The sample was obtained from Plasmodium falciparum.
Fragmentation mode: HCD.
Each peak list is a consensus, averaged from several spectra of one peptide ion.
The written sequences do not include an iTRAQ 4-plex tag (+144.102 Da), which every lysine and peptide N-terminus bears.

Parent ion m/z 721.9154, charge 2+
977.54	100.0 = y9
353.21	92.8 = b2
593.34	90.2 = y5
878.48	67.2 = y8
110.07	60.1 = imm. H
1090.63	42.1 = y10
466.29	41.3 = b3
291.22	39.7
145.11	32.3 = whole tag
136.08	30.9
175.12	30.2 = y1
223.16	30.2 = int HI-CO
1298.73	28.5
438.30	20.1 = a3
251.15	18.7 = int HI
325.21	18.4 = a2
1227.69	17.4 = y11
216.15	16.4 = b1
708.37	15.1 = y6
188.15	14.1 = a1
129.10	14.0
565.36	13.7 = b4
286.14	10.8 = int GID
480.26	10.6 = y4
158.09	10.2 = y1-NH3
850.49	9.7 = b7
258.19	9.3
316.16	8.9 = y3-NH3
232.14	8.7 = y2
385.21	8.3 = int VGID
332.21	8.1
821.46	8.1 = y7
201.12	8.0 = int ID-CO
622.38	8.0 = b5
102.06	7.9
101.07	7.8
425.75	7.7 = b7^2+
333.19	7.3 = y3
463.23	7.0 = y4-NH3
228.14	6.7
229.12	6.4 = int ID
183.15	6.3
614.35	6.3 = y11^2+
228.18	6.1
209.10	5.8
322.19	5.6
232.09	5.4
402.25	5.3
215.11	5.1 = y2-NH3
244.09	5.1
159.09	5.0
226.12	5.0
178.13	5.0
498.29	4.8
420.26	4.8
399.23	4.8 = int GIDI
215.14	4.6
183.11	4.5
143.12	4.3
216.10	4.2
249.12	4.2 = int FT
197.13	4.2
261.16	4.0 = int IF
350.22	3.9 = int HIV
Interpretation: AHIVGIDIFTGR
Reliability: near certain, 99%
Not ruled out: -
Modified residues: only the fixed ones
Calculated monoisotopic mass: 1441.8163 Da
Matched intensity: 78%